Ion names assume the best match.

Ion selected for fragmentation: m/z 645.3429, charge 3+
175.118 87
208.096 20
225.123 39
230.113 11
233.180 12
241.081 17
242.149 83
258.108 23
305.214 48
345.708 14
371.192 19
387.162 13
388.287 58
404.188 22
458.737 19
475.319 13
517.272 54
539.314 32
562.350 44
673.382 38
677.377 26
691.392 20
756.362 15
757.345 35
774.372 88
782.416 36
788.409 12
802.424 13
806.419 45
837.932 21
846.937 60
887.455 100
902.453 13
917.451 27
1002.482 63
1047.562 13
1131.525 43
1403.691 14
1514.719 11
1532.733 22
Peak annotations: y1 +R (175.118) | y3 +ND (404.188) | y4 +L (517.272) | y6 +QE (774.372) | y7 +L (887.455) | y8 +D (1002.482) | y9 +E (1131.525) | y10^2 +K(+304.21) (782.416) | y11^2 +E (846.937) | b2 +LQ (242.149) | b3 +E (371.192) | b6 +K(+304.21)ED (1047.562) | y3-NH3 (387.162) | y6-H2O (756.362) | y6-NH3 (757.345) | y11-H2O^2 (837.932) | y12-NH3^2 (902.453) | b2-NH3 (225.123) | internal-QE-CO (230.113) | internal-QE (258.108) | internal-EK(+304.21) (562.350) | internal-EK(+304.21)E-H2O (673.382) | internal-K(+304.21)ED (677.377) | internal-EK(+304.21)E (691.392) | internal-EK(+304.21)ED (806.419) | tag ion (305.214)
Proposed sequence: LQEK(+304.21)EDLQELNDR
Estimated probability: 99%
Monoisotopic mass: 1933.0077 Da; Mass error: -0.4 ppm; Matched intensity: 79%

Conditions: The origin of the sample is Homo sapiens. enzyme=trypsin. MS/MS on Orbitrap Exploris 480, fragmentation by HCD.